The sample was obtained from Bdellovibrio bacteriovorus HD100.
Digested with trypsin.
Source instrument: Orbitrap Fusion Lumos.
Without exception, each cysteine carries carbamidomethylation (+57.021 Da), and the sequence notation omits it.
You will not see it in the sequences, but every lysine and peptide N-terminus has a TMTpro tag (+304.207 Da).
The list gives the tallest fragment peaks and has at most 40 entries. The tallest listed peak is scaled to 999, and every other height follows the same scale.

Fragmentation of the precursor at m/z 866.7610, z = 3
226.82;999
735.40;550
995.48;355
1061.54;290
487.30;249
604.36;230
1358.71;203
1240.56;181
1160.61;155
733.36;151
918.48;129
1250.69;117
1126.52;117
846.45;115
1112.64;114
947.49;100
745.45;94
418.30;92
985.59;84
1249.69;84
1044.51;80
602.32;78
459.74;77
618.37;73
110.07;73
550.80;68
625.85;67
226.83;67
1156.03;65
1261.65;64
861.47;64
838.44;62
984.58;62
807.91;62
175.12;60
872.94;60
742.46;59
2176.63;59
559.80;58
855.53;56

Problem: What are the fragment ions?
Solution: 175.12: y1 +R, 487.30: y4 +LAQ, 602.32: y5 +D, 733.36: y6 +M, 846.45: y7 +L, 947.49: y8 +T, 1061.54: y9 +N, 1160.61: y10 +V, 1261.65: y11 +T, 1358.71: y12 +P, 418.30: b1 +I, 604.36: b3 +GE, 735.40: b4 +M, 995.48: b6 +ME, 1126.52: b7 +M, 1240.56: b8 +N, 1044.51: y9-NH3

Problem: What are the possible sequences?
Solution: IGEMMEMNPTVNTLMDLAQR
Est. probability: 0.99

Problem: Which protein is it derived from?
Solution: DNA polymerase III subunit alpha (dnaE, Q6MLD4), residues 495 to 514.

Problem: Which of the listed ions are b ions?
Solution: b1, b3, b4, b6, b7 and b8.

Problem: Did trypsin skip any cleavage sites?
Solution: Missed cleavages: none.

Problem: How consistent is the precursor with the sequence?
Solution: Against the calculated m/z of 866.7622, the error is -1.3 ppm.